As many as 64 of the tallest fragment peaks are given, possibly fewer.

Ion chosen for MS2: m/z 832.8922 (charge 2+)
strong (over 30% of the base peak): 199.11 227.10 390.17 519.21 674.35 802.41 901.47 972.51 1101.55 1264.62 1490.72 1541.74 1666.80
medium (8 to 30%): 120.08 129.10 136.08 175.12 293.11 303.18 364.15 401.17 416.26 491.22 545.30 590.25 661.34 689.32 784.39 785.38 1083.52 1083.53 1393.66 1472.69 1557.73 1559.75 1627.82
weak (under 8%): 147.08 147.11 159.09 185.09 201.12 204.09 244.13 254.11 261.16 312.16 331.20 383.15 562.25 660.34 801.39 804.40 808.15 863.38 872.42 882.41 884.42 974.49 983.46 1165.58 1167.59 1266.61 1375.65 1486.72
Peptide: SSPEYEAVQEELQR, 0.99
Modified residues: none
Calculated monoisotopic mass: 1663.7689 Da
Mass error: +0.5 ppm
Share of listed intensity explained: 75%
Bonds covered: 12 of 13
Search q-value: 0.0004
From protein: ABC transporter domain-containing protein (SMACR_03304, A0A8S9A3W9)
Position in protein: 1176-1189
Neutral mass: 1663.770 Da
Matched peaks: y8 972.51, y6 802.41, y10 1264.62, y9 1101.55, y12 1490.72, PE internal 227.10, y7 901.47, y5 674.35, PEYE internal 519.21, PEY internal 390.17, PE-CO internal 199.11, y11 1393.66, y1 175.12, PEYEA internal 590.25, y12-H2O 1472.69, y4 545.30, imm(Y) 136.08, y6-NH3 785.38, y3 416.26, YEA internal 364.15, PEYEAV internal 689.32, b4 401.17, EY internal 293.11, y2 303.18, y6-H2O 784.39, a2 147.08, b3-H2O 254.11, a3 244.13, b4-H2O 383.15, SP internal 185.09, y11-H2O 1375.65, b8 863.38

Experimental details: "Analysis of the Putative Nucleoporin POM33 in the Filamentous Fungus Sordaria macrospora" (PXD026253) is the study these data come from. Material from Sordaria macrospora was analysed. The sample: material: mycelium; medium: biomalt maize medium (BMM), liquid; time: 3 days growth; extract: anti-TagRFP-T pulldown, in-gel tryptic digest. Protease for the digest: trypsin. Spectra were acquired on Q Exactive HF. Multiply charged fragments may be listed at their singly charged m/z, since the data were charge-deconvoluted.